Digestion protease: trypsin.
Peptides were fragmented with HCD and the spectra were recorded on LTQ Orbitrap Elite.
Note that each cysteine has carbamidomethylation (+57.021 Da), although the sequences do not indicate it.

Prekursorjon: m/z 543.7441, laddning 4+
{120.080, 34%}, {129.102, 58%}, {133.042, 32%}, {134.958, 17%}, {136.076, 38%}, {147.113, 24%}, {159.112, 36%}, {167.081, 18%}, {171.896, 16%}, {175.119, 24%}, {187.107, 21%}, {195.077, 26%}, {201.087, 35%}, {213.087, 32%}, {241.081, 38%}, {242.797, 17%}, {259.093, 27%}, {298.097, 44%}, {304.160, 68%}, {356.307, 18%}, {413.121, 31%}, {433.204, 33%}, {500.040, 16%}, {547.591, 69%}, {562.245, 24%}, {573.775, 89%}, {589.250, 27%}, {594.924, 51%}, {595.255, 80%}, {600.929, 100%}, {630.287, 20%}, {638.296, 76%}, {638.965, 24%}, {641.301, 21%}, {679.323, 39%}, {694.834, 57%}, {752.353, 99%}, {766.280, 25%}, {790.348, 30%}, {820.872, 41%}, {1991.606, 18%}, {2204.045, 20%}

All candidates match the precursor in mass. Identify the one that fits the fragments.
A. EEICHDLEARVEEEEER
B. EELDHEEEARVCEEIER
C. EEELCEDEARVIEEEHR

The answer is A. The counts of b and y ions that match are 12 for A, 4 for B and 2 for C.

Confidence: 0.99
Fragment matches:
imm. C(cam): 133.042
y1: 175.119
int. EA: 201.087
b2-H2O: 241.081
b2: 259.093
int. CH: 298.097
y2: 304.160
int. CHD: 413.121
y3: 433.204
y13 3+: 547.591
y4: 562.245
y9 2+: 573.775
y14 3+: 600.929
y10 2+: 638.296
y11 2+: 694.834
y12 2+: 752.353
b6-H2O: 766.280
y13 2+: 820.872